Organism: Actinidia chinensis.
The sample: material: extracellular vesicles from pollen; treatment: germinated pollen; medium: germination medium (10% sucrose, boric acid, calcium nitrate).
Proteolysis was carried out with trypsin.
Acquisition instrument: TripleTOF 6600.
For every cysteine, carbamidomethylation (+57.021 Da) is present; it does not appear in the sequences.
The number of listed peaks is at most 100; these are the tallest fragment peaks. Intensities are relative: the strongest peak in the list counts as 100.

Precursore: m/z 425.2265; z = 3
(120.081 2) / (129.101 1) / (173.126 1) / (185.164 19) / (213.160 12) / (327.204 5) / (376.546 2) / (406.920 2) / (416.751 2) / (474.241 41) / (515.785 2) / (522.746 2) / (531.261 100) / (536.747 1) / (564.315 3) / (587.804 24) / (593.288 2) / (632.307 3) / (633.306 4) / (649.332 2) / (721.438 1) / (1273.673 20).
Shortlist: {"VLNPENEFRR": "90%"}
PTMs: none; Calculated mass: 1272.6575 Da; Precursor mass error: +0.1 ppm; Intensity explained: 91%; Cleavages seen: 3 of 9; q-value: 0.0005; Observed mass: 1272.658 Da; Residues whose order the peaks leave open: P4-R10
Fragment matches:
- 120.08: imm. F
- 185.16: a2
- 213.16: b2
- 327.20: b3
- 474.24: y7++
- 522.75: y8-NH3++
- 531.26: y8++
- 587.80: y9++
- 649.33: b6-H2O
- 1273.67: prec